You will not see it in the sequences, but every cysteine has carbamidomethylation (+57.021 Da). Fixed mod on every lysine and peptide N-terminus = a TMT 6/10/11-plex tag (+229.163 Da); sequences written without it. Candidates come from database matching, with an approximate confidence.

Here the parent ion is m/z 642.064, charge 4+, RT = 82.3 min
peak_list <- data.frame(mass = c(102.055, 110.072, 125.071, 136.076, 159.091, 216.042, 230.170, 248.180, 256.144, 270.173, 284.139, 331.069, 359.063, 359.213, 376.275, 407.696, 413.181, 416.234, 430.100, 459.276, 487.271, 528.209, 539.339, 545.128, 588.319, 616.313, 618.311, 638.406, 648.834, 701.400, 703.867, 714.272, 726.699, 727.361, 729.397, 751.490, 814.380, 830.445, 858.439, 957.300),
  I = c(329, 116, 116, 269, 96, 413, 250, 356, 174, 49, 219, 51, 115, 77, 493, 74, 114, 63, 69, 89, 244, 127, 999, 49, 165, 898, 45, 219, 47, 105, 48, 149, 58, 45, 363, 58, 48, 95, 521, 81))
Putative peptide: EGAEIEPWEDADY(+79.97)LVYK
Confidence in the match: 99%
Could also be: none
Modified residues: phosphorylation on Y13 | Formula: C109[13C]8H172N21[15N]2O39P | Theoretical neutral mass: 2564.2129 Da | Explained intensity: 87% | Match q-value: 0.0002 | Species: Homo sapiens | Measured neutral mass: 2564.227 Da
Fragment matches: 376.275 y1, 539.339 y2, 270.173 y2^2+, 638.406 y3, 751.490 y4, 359.213 b1, 416.234 b2, 487.271 b3, 616.313 b4, 729.397 b5, 858.439 b6, 459.276 a3, 588.319 a4, 701.400 a5, 830.445 a6, 256.144 internal PW-CO, 284.139 internal PW, 331.069 internal DY(+79.97)-CO, 359.063 internal DY(+79.97), 413.181 internal EPW, 430.100 internal ADY(+79.97), 528.209 internal PWED, 545.128 internal DADY(+79.97), 714.272 internal PWEDAD, 102.055 E immonium, 136.076 Y immonium, 159.091 W immonium, 216.042 Y(ph) immonium, 230.170 whole tag

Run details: The analysed material came from Homo sapiens. Tryptic digestion, phosphotyrosine immunoprecipitation followed by IMAC enrichment; label-free LC-MS/MS on a Q Exactive. Sample conditions: material: epithelial cells; health: HER2-positive breast cancer; extract: phosphotyrosine immunoprecipitation and IMAC phosphopeptide enrichment. Protease used: trypsin. Fragmentation: HCD; instrument: Q Exactive.